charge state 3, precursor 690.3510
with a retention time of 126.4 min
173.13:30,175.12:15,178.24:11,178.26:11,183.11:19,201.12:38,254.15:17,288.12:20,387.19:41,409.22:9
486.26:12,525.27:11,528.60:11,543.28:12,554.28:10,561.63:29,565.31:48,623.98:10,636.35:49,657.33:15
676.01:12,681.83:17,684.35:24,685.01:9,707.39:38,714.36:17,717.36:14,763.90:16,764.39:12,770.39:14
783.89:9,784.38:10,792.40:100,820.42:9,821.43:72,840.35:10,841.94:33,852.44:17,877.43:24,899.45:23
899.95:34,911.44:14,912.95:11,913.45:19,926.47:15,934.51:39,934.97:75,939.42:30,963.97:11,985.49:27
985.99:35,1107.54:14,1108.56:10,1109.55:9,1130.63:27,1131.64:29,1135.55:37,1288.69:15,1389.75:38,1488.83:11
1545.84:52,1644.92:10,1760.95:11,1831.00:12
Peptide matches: no peptide assigned
Measured neutral mass: 2068.031 Da

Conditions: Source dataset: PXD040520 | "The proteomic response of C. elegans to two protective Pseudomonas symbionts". The sample was obtained from Caenorhabditis elegans. Sample conditions: material: whole body; genotype: wild type; treatment: Escherichia coli OP50 (control); time: 12 h post L4 (young adult); medium: peptone-free medium plates. The protease here was trypsin. Instrument = Orbitrap Fusion Lumos; fragmentation = HCD.